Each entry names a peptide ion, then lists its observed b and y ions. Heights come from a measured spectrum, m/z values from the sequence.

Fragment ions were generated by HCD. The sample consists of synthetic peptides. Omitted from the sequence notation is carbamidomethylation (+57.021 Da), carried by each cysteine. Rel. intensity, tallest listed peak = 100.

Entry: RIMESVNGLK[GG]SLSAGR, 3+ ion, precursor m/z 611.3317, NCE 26
175.119 4 y1+
201.120 6 b3++
232.140 5 y2+
303.178 11 y3+
390.210 31 y4+
401.233 3 b3+
415.713 5 b7++
416.735 35 y7++
444.224 16 b8++
473.277 10 y8++
500.766 2 b9++
501.788 16 y9++
503.294 24 y5+
530.276 9 b4+
558.810 12 y10++
590.326 100 y6+
617.308 14 b5+
621.835 17 b10++
665.351 5 b11++
716.376 31 b6+
721.893 4 b12++
830.419 26 b7+
832.464 48 y7+
887.440 35 b8+
945.548 4 y8+
1000.524 44 b9+
1002.569 11 y9+
1116.612 3 y10+

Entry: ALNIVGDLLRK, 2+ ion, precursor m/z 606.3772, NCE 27
147.113 3 y1+
185.128 14 b2+
299.171 66 b3+
303.214 5 y2+
400.753 3 y7++
412.255 40 b4+
416.298 3 y3+
457.295 5 y8++
511.324 13 b5+
514.317 59 y9++
529.382 15 y4+
533.324 2 b10++
568.345 2 b6+
570.859 11 y10++
644.409 10 y5+
683.372 4 b7+
701.430 96 y6+
796.456 1 b8+
800.499 100 y7+
913.583 21 y8+
1027.626 22 y9+
1065.641 4 b10+

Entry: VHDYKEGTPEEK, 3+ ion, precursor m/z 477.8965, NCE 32
147.113 36 y1+
237.135 93 b2+
251.629 24 y4++
276.155 40 y2+
302.153 2 y5++
322.164 4 b5++
352.162 51 b3+
386.685 7 b6++
405.198 9 y3+
415.196 4 b7++
459.232 19 y8++
465.719 4 b8++
502.251 100 y4+
515.225 21 b4+
540.764 20 y9++
578.767 4 b10++
598.278 34 y10++
603.298 10 y5+
643.320 12 b5+
660.320 49 y6+
666.807 38 y11++
772.362 9 b6+
789.362 41 y7+
917.457 10 y8+
930.432 5 b8+
1080.521 4 y9+
1195.548 3 y10+

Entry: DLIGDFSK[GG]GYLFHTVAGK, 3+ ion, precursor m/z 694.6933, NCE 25
204.134 3 y2+
229.118 40 b2+
275.171 4 y3+
306.677 1 y6++
342.202 10 b3+
374.240 1 y4+
380.211 2 y7++
399.224 2 b4+
436.753 1 y8++
475.287 3 y5+
514.251 2 b5+
546.795 3 y10++
612.346 4 y6+
667.864 4 y11++
711.380 9 y12++
759.415 5 y7+
784.915 12 y13++
842.428 12 y14++
870.939 100 y15++
872.499 3 y8+
927.481 42 y16++
1092.584 4 y10+

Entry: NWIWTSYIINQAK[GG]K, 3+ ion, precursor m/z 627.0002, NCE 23
147.113 6 y1+
301.130 45 b2+
351.698 5 y5++
389.251 3 y2+
408.240 7 y6++
414.214 23 b3+
460.288 6 y3+
464.782 3 y7++
588.346 5 y4+
589.830 4 y9++
640.354 14 y10++
702.389 27 y5+
733.394 75 y11++
788.373 2 b6+
789.936 100 y12++
815.473 18 y6+
882.975 5 y13++
928.557 6 y7+
951.436 5 b7+
1064.520 7 b8+
1091.621 2 y8+
1178.653 3 y9+
1279.700 3 y10+

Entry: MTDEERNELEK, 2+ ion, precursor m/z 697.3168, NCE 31
147.113 68 y1+
233.095 21 b2+
276.155 37 y2+
348.122 11 b3+
389.239 26 y3+
477.165 5 b4+
503.201 26 b8++
523.759 26 y8++
581.273 16 y9++
631.797 47 y10++
762.309 11 b6+
788.426 11 y6+
876.352 11 b7+
917.469 21 y7+
1005.394 100 b8+
1046.511 16 y8+
1118.478 63 b9+
1161.538 42 y9+
1247.521 79 b10+
1262.586 32 y10+

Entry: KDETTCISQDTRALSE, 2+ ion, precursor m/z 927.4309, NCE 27
235.092 10 y2+
244.129 22 b2+
373.172 13 b3+
474.219 7 b4+
575.267 7 b5+
676.362 100 y6+
718.328 16 b12++
735.298 13 b6+
753.846 25 b13++
791.389 21 y7+
810.388 85 b14++
848.382 37 b7+
853.904 45 b15++
919.448 49 y8+
935.414 7 b8+
1006.480 93 y9+
1063.472 7 b9+
1119.564 21 y10+
1178.499 42 b10+
1279.595 27 y11+
1380.642 15 y12+